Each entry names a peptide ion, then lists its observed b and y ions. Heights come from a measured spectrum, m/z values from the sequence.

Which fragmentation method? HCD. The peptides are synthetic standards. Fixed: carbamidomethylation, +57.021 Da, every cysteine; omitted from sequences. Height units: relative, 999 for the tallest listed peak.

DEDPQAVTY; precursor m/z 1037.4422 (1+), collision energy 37
182.0812	60	y1
245.0768	789	b2
283.1288	190	y2
360.1038	999	b3
457.1565	250	b4
585.2151	240	b5
656.2522	539	b6
755.3206	70	b7

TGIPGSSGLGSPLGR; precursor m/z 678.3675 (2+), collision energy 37
159.0764	180	b2
175.1190	120	y1
232.1404	100	y2
272.1605	70	b3
345.2245	20	y3
442.2773	430	y4
529.3093	200	y5
542.7909	839	y12²⁺
586.3307	999	y6
699.4148	240	y7
756.4363	480	y8
843.4683	380	y9
930.5003	370	y10
987.5218	729	y11
1084.5746	929	y12

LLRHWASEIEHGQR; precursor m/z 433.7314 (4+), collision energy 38
175.1190	490	y1
227.1754	40	b2
249.1326	420	y4²⁺
260.6714	50	b4²⁺
303.1775	80	y2
313.6539	50	y5²⁺
319.1579	10	y8³⁺
353.7110	120	b5²⁺
360.1990	989	y3
370.1959	120	y6²⁺
383.2765	539	b3
389.2296	190	b6²⁺
432.7456	120	b7²⁺
434.7172	40	y7²⁺
458.2422	20	b11³⁺
478.2332	120	y8²⁺
497.2579	999	y4
502.5834	20	y12³⁺
513.7518	60	y9²⁺
520.3354	420	b4
540.2781	30	y13³⁺
626.3005	519	y5
706.4147	50	b5
739.3846	250	y6
777.4518	60	b6
864.4839	20	b7
868.4272	70	y7
955.4592	110	y8
993.5265	130	b8
1026.4963	60	y9

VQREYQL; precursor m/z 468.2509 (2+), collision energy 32
132.1019	400	y1
228.1343	150	b2
257.1426	70	b4²⁺
260.1605	60	y2
338.6743	110	b5²⁺
384.2354	150	b3
402.7036	70	b6²⁺
513.2780	480	b4
676.3413	999	b5
708.3675	420	y5
804.3999	589	b6
836.4261	420	y6

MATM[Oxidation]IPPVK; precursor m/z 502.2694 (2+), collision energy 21
147.1128	290	y1
203.0849	370	b2
246.1812	10	y2
304.1326	100	b3
343.2340	110	y3
350.7068	20	y6²⁺
401.2306	909	y7²⁺
436.7491	180	y8²⁺
440.2867	999	y4
451.1680	160	b4
553.3708	250	y5
564.2520	430	b5
661.3048	50	b6
700.4062	200	y6
801.4539	699	y7
857.4260	260	b8
872.4910	350	y8

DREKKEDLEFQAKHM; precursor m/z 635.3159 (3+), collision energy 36
150.0583	100	y1
272.1353	60	b2
287.1172	999	y2
329.1876	150	b5²⁺
381.1918	50	y6²⁺
393.7089	260	b6²⁺
401.1779	100	b3
415.2122	110	y3
445.7131	20	y7²⁺
451.2223	430	b7²⁺
486.2493	150	y4
502.2551	40	y8²⁺
507.7644	340	b8²⁺
529.2729	180	b4
559.7686	10	y9²⁺
572.2856	320	b9²⁺
614.3079	80	y5
645.8199	130	b10²⁺
657.3679	120	b5
709.8492	110	b11²⁺
745.3677	100	b12²⁺
752.3848	20	y12²⁺
761.3763	140	y6
786.4105	80	b6
809.4152	80	b13²⁺
890.4189	70	y7
901.4374	110	b7
1003.5030	30	y8
1014.5214	30	b8
1118.5299	10	y9
1143.5641	50	b9

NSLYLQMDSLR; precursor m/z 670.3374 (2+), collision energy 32
175.1190	120	y1
202.0822	340	b2
315.1663	589	b3
375.2350	260	y3
478.2296	70	b4
490.2620	100	y4
621.3025	280	y5
749.3610	579	y6
862.4451	759	y7
1025.5084	999	y8
1138.5925	270	y9
1225.6245	30	y10

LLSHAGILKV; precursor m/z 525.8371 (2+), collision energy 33
118.0863	80	y1
227.1754	260	b2
246.1812	480	y2
314.2074	30	b3
359.2653	100	y3
369.2371	140	y7²⁺
412.7531	320	y8²⁺
451.2664	120	b4
467.2976	30	b9²⁺
469.2951	170	y9²⁺
472.3493	10	y4
522.3035	180	b5
529.3708	150	y5
579.3250	789	b6
600.4079	230	y6
692.4090	999	b7
737.4669	180	y7
805.4930	519	b8
824.4988	619	y8
933.5880	30	b9
937.5829	80	y9

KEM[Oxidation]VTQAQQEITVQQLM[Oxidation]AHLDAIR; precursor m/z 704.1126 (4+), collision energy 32
175.1190	927	y1
288.2030	143	y2
359.2401	357	y3
367.1811	143	b6²⁺
402.6996	285	b7²⁺
405.1802	143	b3
466.7289	143	b8²⁺
474.2671	285	y4
504.2487	428	b4
528.2869	285	y9²⁺
530.7582	285	b9²⁺
587.3511	143	y5
592.3162	214	y10²⁺
595.2795	357	b10²⁺
605.2963	214	b5
656.3455	428	y11²⁺
694.3651	71	y18³⁺
705.8798	500	y12²⁺
724.4100	714	y6
733.3549	642	b6
756.4036	999	y13²⁺
795.4471	500	y7
804.3920	571	b7
812.9456	428	y14²⁺
877.4669	285	y15²⁺
932.4506	428	b8
941.4962	143	y16²⁺
942.4825	357	y8
1055.5667	214	y9
1060.5092	71	b9
1183.6252	143	y10
1189.5518	71	b10

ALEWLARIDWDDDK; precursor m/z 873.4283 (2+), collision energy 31
147.1128	470	y1
185.1284	430	b2
262.1397	999	y2
314.1711	280	b3
377.1667	529	y3
492.1936	280	y4
500.2504	190	b4
613.3344	70	b5
678.2729	609	y5
684.3715	40	b6
716.8464	430	y11²⁺
781.3677	400	y12²⁺
793.2999	230	y6
837.9097	180	y13²⁺
840.4727	140	b7
906.3840	100	y7
953.5567	110	b8
1062.4851	130	y8
1068.5836	939	b9
1133.5222	320	y9
1246.6062	310	y10
1254.6630	180	b10
1369.6899	440	b11
1432.6855	210	y11
1484.7168	659	b12
1561.7281	100	y12
1599.7438	460	b13

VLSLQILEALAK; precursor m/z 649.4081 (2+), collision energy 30
147.1128	80	y1
213.1598	549	b2
218.1499	200	y2
300.1918	270	b3
331.2340	100	y3
402.2711	150	y4
413.2758	40	b4
443.2738	60	y8²⁺
499.8159	30	y9²⁺
531.3137	180	y5
541.3344	60	b5
599.8739	30	y11²⁺
644.3978	390	y6
654.4185	50	b6
757.4818	490	y7
885.5404	500	y8
967.5823	20	b9
998.6245	210	y9
1085.6565	999	y10
1198.7406	80	y11

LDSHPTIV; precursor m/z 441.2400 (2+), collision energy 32
118.0863	999	y1
229.1183	220	b2
231.1703	180	y2
326.1585	140	b6²⁺
429.2708	400	y4
453.2092	799	b4
550.2620	90	b5
566.3297	20	y5
651.3097	849	b6
653.3617	90	y6
764.3937	190	b7
768.3887	270	y7